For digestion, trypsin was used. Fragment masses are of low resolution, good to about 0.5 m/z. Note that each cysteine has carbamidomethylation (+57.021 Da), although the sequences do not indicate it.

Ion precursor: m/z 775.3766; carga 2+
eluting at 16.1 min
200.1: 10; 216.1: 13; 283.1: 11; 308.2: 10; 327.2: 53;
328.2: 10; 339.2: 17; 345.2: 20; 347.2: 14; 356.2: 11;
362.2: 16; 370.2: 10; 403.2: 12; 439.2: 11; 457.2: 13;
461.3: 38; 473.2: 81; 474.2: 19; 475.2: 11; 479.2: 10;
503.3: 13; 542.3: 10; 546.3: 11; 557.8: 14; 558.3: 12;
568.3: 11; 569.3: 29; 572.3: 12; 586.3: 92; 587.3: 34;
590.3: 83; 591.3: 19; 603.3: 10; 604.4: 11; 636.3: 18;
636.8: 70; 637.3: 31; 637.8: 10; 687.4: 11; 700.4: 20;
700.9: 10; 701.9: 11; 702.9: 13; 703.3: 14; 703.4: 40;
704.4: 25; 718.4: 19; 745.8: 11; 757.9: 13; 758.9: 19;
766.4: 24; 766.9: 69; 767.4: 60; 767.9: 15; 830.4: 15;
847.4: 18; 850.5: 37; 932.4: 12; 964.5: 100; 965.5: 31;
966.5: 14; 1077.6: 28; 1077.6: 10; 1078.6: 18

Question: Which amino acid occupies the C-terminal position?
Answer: It is lysine (K).

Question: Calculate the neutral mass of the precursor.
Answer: 1548.739 Da, where the mass equals 2 times (m/z − 1.00728).

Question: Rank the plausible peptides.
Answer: NTEQINFLENEAK
Chance of being right: 99%

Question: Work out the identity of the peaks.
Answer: 200.1 y2-H2O, 216.1 b2, 327.2 b3-H2O, 345.2 b3, 347.2 y3, 461.3 y4, 473.2 b4, 474.2 b4+i, 558.3 a5, 568.3 b5-H2O, 569.3 b5-NH3, 572.3 y5-H2O, 586.3 b5, 587.3 b5+i, 590.3 y5, 591.3 y5+i, 603.3 y10^2, 700.4 b6, 703.4 y6, 718.4 y12^2, 766.4 precursor-H2O^2, 830.4 b7-NH3, 847.4 b7, 850.5 y7, 964.5 y8, 965.5 y8+i, 1077.6 y9

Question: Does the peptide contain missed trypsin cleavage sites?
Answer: It has none.

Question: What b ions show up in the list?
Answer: b2, b3, b4, b5, b6 and b7.